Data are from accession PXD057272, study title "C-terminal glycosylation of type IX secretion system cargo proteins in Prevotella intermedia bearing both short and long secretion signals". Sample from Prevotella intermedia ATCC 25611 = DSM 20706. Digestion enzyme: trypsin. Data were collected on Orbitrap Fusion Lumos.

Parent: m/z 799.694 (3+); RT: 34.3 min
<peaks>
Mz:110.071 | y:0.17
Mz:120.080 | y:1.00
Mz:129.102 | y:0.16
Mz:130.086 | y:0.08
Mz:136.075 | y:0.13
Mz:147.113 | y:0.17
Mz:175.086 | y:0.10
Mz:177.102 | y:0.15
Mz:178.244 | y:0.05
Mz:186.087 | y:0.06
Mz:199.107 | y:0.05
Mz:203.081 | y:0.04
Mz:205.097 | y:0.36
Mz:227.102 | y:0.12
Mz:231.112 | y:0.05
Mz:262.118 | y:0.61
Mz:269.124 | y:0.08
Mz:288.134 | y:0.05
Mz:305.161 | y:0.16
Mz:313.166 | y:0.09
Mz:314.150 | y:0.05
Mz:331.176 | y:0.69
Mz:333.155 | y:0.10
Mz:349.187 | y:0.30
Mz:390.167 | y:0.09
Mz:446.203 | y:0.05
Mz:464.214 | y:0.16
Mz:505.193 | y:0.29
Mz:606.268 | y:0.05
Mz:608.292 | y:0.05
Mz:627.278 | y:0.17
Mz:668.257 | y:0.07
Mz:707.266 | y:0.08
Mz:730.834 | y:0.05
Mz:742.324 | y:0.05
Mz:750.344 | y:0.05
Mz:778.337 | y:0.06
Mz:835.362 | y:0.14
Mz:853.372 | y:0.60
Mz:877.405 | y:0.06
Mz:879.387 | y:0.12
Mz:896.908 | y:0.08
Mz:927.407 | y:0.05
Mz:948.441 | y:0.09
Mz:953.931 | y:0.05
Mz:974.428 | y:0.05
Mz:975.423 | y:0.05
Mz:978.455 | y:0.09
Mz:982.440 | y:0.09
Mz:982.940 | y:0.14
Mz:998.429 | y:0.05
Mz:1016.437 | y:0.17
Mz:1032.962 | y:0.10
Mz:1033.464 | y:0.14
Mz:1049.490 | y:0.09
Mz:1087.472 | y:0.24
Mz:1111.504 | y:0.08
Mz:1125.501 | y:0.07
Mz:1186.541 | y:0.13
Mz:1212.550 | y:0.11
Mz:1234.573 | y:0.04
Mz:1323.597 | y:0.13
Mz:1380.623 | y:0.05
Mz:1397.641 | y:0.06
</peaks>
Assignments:
mz,ion
147.11,y1
349.19,y2
464.21,y3
627.28,y4
853.37,y6
1016.44,y7
1087.47,y8
1186.54,y9
1323.60,y10
730.83,y11²⁺
896.91,y14²⁺
953.93,y15²⁺
982.44,y16²⁺
1032.96,y17²⁺
1125.50,y20²⁺
205.10,b2
262.12,b3
333.16,b4
606.27,b12²⁺
129.10,y1-H2O
130.09,y1-NH3
331.18,y2-H2O
446.20,y3-H2O
835.36,y6-H2O
998.43,y7-H2O
177.10,a2
305.16,a4
186.09,NA internal
199.11,PE-CO internal
227.10,PE internal
390.17,YPE internal
505.19,PEYD internal
707.27,PEYDW(ox) internal
110.07,imm. H
120.08,imm. F
136.08,imm. Y
982.94,y16²⁺ 13C
1033.46,y17²⁺ 13C
Top candidate: FGGATGNFNAHHVAYPEYDW(ox)K, strong, 90%
Molecular formula: C111H145N29O32 | Calculated monoisotopic mass: 2396.0610 Da | Cleavages seen: 17 of 20 | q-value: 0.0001 | Neutral mass: 2396.060 Da | Residues whose order the peaks leave open: F8-A10, P16-E17